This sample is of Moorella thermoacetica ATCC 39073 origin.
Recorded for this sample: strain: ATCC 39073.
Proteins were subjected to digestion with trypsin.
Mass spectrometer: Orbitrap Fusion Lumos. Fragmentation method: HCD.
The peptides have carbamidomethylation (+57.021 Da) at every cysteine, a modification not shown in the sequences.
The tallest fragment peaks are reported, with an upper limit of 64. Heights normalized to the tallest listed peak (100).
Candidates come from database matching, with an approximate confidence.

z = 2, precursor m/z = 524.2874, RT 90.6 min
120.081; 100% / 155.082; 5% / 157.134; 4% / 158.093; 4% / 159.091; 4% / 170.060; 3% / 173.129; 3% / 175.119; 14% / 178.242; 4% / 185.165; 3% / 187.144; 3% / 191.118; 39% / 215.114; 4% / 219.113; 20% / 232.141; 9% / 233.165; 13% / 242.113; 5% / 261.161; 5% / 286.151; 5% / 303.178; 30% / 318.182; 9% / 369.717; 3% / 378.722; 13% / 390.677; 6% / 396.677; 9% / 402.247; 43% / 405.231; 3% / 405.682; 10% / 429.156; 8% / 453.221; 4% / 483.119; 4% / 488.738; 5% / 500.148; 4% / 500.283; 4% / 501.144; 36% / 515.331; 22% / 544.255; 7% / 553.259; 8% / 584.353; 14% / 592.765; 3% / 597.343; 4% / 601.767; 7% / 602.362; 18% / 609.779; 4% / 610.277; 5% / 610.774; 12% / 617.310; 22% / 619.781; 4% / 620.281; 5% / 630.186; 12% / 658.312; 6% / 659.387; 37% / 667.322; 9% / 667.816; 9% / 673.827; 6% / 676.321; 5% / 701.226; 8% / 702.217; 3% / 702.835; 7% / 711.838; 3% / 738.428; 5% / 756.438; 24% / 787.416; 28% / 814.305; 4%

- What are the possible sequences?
  1. FLGLPDMVR, good, 95%

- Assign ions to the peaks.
  y1 175.119, y3 405.231, y5 617.310, y7 787.416, b2 261.161, b3 318.182, y1-NH3 158.093, a2 233.165, immonium F 120.081

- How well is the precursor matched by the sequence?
  Computed m/z 524.2864, giving +1.9 ppm error.